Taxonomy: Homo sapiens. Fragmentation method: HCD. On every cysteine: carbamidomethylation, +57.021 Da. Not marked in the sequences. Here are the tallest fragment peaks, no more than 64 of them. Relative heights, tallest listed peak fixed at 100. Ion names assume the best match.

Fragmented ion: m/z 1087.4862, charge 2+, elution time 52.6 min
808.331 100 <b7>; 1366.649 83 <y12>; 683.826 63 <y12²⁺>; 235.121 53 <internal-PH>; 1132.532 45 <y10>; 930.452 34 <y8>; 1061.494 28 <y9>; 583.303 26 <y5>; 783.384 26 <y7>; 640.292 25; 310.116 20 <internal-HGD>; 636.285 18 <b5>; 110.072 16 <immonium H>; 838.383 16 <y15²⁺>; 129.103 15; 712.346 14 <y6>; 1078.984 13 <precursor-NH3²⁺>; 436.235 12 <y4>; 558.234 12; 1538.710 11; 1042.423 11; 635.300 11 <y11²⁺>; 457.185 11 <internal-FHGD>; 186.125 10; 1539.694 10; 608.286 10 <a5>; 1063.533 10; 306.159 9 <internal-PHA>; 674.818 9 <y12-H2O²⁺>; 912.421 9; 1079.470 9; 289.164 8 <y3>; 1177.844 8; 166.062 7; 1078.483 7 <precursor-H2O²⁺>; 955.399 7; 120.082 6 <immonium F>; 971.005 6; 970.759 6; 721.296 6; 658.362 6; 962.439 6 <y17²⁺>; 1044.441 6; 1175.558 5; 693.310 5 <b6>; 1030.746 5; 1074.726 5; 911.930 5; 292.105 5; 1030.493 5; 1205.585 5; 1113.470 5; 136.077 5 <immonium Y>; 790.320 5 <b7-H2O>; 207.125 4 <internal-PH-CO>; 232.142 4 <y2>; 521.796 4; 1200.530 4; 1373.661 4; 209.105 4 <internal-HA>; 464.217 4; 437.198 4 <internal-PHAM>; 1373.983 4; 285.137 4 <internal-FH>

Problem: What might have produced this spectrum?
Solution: SYTFHGDPHAMFAEFFGGR, 0.99

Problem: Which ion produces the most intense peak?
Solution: The ion at m/z 808.331 is b7, corresponding to the first 7 residues (SYTFHGD), charge 1+.

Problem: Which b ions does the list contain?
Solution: b5, b6 and b7.

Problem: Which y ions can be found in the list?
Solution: y2, y3, y4, y5, y6, y7, y8, y9, y10, y11, y12, y15 and y17.

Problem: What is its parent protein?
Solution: DnaJ homolog subfamily B member 1 (DNAJB1, P25685), residues 91 to 109.